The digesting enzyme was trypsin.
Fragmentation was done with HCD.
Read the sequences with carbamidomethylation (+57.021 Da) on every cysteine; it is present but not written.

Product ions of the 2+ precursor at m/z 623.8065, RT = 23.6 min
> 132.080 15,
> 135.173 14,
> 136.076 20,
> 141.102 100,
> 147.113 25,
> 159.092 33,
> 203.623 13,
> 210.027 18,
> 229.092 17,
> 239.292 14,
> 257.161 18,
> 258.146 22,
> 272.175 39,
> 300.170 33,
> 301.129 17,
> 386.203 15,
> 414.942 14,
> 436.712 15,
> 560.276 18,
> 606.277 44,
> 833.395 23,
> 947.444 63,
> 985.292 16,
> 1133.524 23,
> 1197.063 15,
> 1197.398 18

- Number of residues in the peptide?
  Peptide length = 10 residues.

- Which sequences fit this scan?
  IWNNLSDEQK, almost certain, 99%

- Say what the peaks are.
  * 147.11 = y1
* 606.28 = y5
* 833.40 = y7
* 947.44 = y8
* 1133.52 = y9
* 300.17 = b2
* 257.16 = y2-18
* 258.15 = y2-17
* 386.20 = y3-18
* 272.18 = a2
* 229.09 = internal NN
* 301.13 = internal WN
* 159.09 = immonium W

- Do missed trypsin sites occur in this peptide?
  Missed cleavages: none.

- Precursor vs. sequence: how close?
  The calculated value is m/z 623.8068, and the resulting error is -0.4 ppm.

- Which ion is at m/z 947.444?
  m/z 947.444 represents y8, namely the last 8 residues (NNLSDEQK), charge 1+.